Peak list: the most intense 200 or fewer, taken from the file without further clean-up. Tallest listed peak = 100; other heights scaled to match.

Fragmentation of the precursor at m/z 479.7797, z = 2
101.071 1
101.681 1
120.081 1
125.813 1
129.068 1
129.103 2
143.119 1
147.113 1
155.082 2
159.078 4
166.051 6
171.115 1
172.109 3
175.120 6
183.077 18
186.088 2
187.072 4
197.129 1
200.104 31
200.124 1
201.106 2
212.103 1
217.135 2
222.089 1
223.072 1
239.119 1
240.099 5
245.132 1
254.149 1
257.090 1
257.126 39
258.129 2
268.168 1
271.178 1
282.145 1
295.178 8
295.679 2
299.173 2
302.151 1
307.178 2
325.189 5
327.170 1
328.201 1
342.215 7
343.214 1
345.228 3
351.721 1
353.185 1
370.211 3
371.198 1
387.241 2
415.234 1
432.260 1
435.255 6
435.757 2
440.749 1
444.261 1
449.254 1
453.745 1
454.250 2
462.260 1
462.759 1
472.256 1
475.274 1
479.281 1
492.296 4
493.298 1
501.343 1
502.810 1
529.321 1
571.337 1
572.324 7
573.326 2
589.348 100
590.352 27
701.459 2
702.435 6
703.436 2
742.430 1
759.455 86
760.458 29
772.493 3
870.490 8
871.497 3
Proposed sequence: AQGLPFGIR
Estimated probability: 99%
Modified residues: none; Cleavages seen: 7 of 8; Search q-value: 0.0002; From protein: L-glutamate gamma-semialdehyde dehydrogenase (C3Y92_01280, A0A4V0YQD7); Stretches of unproven order: G7-I8
Assigned peaks: 589.348: y5, 759.455: y7, 257.126: b3, 200.104: b2, 760.458: y7 13C, 590.352: y5 13C, 183.077: b2-NH3, 295.178: y5^2+, 870.490: y8-NH3, 342.215: a4, 572.324: y5-NH3, 702.435: y6, 175.120: y1, 240.099: b3-NH3, 492.296: y4, 345.228: y3, 172.109: a2, 871.497: y8-NH3 13C, 370.211: b4, 258.129: b3 13C, 299.173: int(QGL), 703.436: y6 13C, 217.135: int(PF-CO), 295.679: y5^2+ 13C, 201.106: b2 13C, 186.088: int(QG), 573.326: y5-NH3 13C, 302.151: int(PFG), 268.168: int(GLP), 742.430: y7-NH3, 415.234: int(GLPF), 353.185: b4-NH3, 143.119: int(GL-CO), 493.298: y4 13C, 239.119: b3-H2O, 444.261: y8^2+, 449.254: b5-H2O, 120.081: immonium F, 245.132: int(PF), 171.115: int(GL), 101.071: immonium Q, 271.178: y2-NH3, 328.201: y3-NH3, 351.721: y6^2+, 475.274: y4-NH3

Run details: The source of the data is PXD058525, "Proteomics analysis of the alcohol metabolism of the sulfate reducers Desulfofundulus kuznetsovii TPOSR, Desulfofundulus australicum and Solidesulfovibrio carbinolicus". Recorded for this sample: material: cells; genotype: wild type; treatment: electron donor: ethanol; dose: 20 mM; medium: sulfate basal medium with cobalt and vitamin B12; time: mid-exponential phase. The peptides come from proteins digested with trypsin. Precursors were fragmented using HCD; instrument: Orbitrap Exploris 480.